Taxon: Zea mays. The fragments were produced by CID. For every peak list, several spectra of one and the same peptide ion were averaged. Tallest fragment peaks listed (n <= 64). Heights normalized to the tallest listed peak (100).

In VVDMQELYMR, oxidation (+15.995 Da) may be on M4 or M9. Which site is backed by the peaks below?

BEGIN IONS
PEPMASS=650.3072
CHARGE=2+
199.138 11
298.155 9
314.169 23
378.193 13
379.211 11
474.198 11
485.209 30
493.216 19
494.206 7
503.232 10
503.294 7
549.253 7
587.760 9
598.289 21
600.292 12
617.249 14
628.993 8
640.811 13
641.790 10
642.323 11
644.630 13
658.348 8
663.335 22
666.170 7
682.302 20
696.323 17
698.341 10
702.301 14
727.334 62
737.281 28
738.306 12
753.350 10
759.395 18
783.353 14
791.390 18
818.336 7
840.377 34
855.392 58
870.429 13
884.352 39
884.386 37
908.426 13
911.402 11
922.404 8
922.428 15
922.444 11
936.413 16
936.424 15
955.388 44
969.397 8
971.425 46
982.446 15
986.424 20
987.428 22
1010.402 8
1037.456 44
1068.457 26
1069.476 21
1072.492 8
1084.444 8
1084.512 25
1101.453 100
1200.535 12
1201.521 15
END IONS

VVDMQELYM[+15.9949]R, modified at M9. Fits M9, not M4: y4+ at 598.289, y5+ at 727.334 and y6+ at 855.392.

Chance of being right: 99%
Fragment assignments: 485.21 y3+ | 598.29 y4+ | 727.33 y5+ | 855.39 y6+ | 986.42 y7+ | 1101.45 y8+ | 1200.54 y9+ | 199.14 b2+ | 314.17 b3+ | 702.30 b6+ | 663.34 y5-CH4SO+ | 791.39 y6-CH4SO+ | 922.43 y7-CH4SO+ | 969.40 y7-NH3+ | 1037.46 y8-CH4SO+ | 1084.44 y8-NH3+ | 641.79 prec-NH3++ | 474.20 int VDMQ | 987.43 y7+ 13C | 1201.52 y9+ 13C